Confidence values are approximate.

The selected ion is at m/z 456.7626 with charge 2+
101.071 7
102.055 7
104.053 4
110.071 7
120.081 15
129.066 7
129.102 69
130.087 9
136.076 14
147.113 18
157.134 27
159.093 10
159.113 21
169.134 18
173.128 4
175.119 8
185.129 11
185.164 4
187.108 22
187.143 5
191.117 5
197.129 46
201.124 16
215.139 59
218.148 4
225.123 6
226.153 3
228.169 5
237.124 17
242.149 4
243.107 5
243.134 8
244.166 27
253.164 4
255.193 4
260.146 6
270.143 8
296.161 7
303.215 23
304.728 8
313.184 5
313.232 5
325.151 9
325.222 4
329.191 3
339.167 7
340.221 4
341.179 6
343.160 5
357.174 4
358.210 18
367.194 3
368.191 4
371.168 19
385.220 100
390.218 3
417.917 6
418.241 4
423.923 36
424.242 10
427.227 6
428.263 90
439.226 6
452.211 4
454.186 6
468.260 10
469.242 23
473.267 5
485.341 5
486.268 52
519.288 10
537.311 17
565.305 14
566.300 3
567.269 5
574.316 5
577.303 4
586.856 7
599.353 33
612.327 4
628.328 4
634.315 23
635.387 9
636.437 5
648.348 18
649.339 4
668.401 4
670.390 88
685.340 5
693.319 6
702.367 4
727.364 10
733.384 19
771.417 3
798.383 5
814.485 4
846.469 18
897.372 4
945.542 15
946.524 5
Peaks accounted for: 147.113 -> y1, 244.166 -> y2, 358.210 -> y3, 486.268 -> y4, 599.353 -> y5, 670.390 -> y6, 243.134 -> b2, 129.102 -> y1-18, 130.087 -> y1-17, 226.153 -> y2-18, 341.179 -> y3-17, 468.260 -> y4-18, 469.242 -> y4-17, 225.123 -> b2-18, 296.161 -> b3-18, 102.055 -> a1, 215.139 -> a2, 101.071 -> imm Q
Assignment: EIAIQNPK
Chance of being right: 99%
Modified residues: none
Mass error: +3.3 ppm
Measured neutral mass: 911.511 Da
Residues the ladder does not order: E1-I2

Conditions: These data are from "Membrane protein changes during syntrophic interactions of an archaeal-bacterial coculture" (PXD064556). The study covers Nitratidesulfovibrio vulgaris str. Hildenborough and Methanococcus maripaludis S2. Conditions of this sample: treatment: monoculture; material: whole cells; medium: CCMA medium, anaerobic, 37 °C; time: stationary phase. The protease used was trypsin. MS/MS on Orbitrap Exploris 480, fragmentation by HCD.